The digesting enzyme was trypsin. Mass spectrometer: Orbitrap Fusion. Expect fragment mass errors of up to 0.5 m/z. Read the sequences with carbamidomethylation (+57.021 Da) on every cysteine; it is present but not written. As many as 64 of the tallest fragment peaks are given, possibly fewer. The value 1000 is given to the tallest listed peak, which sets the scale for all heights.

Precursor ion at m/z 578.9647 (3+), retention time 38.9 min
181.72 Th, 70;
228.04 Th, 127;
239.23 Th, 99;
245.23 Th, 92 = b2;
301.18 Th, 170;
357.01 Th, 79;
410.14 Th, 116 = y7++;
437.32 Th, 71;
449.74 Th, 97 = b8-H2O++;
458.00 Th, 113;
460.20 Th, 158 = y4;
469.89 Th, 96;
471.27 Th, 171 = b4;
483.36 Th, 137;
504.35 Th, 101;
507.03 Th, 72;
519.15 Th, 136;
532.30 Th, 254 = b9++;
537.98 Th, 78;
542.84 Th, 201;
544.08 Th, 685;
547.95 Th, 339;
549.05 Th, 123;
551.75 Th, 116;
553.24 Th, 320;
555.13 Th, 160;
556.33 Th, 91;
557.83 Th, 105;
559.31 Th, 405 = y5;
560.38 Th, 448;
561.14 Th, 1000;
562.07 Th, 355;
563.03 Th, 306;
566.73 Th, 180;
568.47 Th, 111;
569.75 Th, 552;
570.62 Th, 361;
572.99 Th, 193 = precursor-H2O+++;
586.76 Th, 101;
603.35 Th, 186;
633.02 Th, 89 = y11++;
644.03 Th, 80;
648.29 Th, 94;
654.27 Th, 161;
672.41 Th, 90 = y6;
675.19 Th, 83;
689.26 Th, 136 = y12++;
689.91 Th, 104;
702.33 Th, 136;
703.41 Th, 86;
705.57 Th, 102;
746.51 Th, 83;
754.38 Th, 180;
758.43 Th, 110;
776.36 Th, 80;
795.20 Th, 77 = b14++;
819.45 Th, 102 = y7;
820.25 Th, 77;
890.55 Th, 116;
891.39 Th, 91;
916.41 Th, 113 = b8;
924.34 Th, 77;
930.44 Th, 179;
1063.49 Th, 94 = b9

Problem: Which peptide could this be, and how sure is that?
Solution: {"DEIIDDTNFIVELAK": "almost certain, 99%"}

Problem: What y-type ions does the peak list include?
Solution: y4, y5, y6, y7, y11 and y12.